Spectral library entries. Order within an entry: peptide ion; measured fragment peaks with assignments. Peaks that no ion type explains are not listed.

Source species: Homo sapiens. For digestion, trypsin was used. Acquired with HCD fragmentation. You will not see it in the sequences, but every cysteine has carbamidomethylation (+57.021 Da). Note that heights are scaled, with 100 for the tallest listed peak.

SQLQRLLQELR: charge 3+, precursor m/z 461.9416
158.093 [4.4] = y1-NH3;
175.119 [19.8] = y1;
188.102 [1.3] = a2;
198.088 [1.5] = b2-H2O;
199.071 [6.5] = b2-NH3;
216.098 [32.1] = b2;
242.150 [2.1] = QL internal;
271.177 [4.3] = y2-NH3;
288.203 [36.7] = y2;
298.660 [1.6] = b5-NH3 2+;
307.174 [5.4] = b5 2+;
329.181 [1.2] = b3;
398.251 [4.8] = LQR internal;
417.247 [7.6] = y3;
464.295 [9.1] = y7 2+;
519.315 [1.7] = y8-H2O 2+;
519.809 [9.3] = y8-NH3 2+;
527.290 [2.1] = y4-H2O;
528.323 [27.2] = y8 2+;
545.306 [27.4] = y4;
576.352 [4.9] = y9-NH3 2+;
584.863 [100.0] = y9 2+;
613.343 [5.3] = b5;
640.378 [37.1] = y5-H2O;
648.888 [4.5] = y10 2+;
658.389 [10.8] = y5;
726.422 [1.5] = b6;
771.476 [8.9] = y6;
910.549 [4.2] = y7-NH3
Chance of being right: 0.99

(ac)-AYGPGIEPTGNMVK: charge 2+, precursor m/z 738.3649
127.087 [13.4] = GP-CO internal;
129.103 [5.3] = y1-H2O;
130.086 [5.0] = y1-NH3;
136.076 [20.6] = immonium Y;
147.112 [9.7] = y1;
155.082 [23.1] = GP internal;
212.103 [18.9] = GPG internal;
246.181 [8.3] = y2;
249.124 [70.1] = a2;
259.107 [16.6] = b2-H2O;
268.166 [8.0] = PGI internal;
277.118 [13.2] = b2;
316.128 [5.5] = b3-H2O;
325.188 [7.2] = GPGI internal;
334.140 [13.0] = b3;
370.172 [4.1] = PTGN internal;
373.702 [3.5] = y7 2+;
375.167 [3.1] = YGPG internal;
397.208 [17.2] = PGIE internal;
488.212 [18.6] = b5;
491.267 [3.2] = y4;
501.214 [7.2] = PTGNM internal;
548.294 [5.8] = y5;
562.798 [2.8] = y11-H2O 2+;
571.797 [46.9] = y11 2+;
600.308 [16.0] = y12 2+;
601.300 [3.0] = b6;
649.343 [5.0] = y6;
729.348 [10.9] = precursor-H2O 2+;
746.387 [100.0] = y7;
857.417 [18.4] = y8-H2O;
875.431 [58.1] = y8;
988.517 [13.3] = y9;
1045.532 [25.4] = y10;
1142.580 [27.4] = y11;
1199.605 [46.9] = y12
Chance of being right: 0.99